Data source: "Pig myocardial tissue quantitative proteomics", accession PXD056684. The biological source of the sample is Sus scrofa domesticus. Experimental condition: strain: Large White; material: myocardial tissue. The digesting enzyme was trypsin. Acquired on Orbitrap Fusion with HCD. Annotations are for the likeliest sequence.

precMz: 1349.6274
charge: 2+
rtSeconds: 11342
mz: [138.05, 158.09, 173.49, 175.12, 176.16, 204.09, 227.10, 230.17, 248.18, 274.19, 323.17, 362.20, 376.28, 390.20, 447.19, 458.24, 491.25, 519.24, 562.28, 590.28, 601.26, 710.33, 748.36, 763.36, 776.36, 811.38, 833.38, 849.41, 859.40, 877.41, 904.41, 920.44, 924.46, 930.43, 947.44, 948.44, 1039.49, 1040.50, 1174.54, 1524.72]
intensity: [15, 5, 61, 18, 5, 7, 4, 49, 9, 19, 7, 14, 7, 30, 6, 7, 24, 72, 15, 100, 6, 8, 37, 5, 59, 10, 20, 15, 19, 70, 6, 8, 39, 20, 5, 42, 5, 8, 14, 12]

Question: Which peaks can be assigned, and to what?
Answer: {"y1": 175.12, "y2": 274.19, "y5": 710.33, "y6": 811.38, "y7": 924.46, "y8": 1039.49, "y13": 1524.72, "b1": 390.20, "b2": 519.24, "b3": 590.28, "b4": 776.36, "b5": 877.41, "b6": 948.44, "b8": 1174.54, "y1-NH3": 158.09, "b5-H2O": 859.40, "b6-H2O": 930.43, "a1": 362.20, "a2": 491.25, "a3": 562.28, "a4": 748.36, "a5": 849.41, "a6": 920.44, "internal PE": 227.10, "internal PGPA": 323.17, "internal PAYD": 447.19, "internal PGPAYD": 601.26, "intact tag": 230.17}

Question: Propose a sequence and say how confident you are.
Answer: [TMT6plex]-C[Carbamidomethyl]EAWTAPEPGPAYDLTFC[Carbamidomethyl]EVR
ID confidence: 99%
Could also be: none in contention

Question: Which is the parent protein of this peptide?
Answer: Myomesin 2 (MYOM2, A0A8D1E6J6), residues 827 to 847 (other genes whose proteins hold it: 1).

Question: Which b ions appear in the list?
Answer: b1, b2, b3, b4, b5, b6 and b8.

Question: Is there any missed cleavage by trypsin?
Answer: Zero.